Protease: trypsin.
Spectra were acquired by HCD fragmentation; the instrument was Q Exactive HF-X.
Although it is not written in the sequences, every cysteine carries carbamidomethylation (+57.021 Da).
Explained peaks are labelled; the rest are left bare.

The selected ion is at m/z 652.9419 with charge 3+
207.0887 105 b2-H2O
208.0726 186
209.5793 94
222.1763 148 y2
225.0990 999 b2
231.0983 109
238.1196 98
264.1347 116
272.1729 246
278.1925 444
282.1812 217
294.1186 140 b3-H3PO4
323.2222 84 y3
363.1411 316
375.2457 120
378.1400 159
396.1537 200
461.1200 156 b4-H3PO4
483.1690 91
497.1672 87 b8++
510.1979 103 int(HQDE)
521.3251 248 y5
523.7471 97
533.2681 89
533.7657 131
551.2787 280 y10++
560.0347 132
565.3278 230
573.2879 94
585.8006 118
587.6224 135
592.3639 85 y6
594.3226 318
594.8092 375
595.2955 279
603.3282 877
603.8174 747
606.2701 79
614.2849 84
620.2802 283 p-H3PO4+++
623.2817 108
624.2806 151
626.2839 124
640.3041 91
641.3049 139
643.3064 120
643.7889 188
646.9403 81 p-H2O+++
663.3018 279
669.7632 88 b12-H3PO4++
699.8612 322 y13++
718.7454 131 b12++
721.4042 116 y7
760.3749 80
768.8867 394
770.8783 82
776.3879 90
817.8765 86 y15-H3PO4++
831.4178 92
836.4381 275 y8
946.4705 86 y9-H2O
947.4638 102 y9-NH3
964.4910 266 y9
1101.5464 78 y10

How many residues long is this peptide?
17 residues in total.

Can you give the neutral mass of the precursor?
Applying (m/z − 1.00728) × 3 yields 1955.804 Da.

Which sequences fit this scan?
SHS(+79.97)S(+79.97)PSLHQDEAPTTAK(+4.03)
Certainty: firm, 98%